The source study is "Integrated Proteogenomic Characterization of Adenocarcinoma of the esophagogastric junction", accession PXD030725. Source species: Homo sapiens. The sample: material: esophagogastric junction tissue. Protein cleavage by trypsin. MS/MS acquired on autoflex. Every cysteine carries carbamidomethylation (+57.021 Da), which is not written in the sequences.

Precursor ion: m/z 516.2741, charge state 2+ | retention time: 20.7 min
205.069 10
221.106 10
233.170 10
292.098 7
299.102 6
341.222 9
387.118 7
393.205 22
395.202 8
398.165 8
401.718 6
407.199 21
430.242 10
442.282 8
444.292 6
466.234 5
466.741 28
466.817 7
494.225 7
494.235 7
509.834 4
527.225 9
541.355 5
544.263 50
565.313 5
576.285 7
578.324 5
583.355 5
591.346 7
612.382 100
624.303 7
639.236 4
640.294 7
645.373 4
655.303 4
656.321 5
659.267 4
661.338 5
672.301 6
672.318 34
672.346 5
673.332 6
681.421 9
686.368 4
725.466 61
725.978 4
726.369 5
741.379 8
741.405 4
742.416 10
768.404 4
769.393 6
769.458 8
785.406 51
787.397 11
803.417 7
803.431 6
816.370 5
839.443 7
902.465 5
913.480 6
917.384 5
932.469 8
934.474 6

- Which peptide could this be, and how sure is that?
  VFLQHMTR
Reliability: 0.99

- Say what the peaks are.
  y3: 407.199
y4: 544.263
y5: 672.318
y6: 785.406
y6++: 393.205
y7: 932.469
y7++: 466.741
y5-NH3: 655.303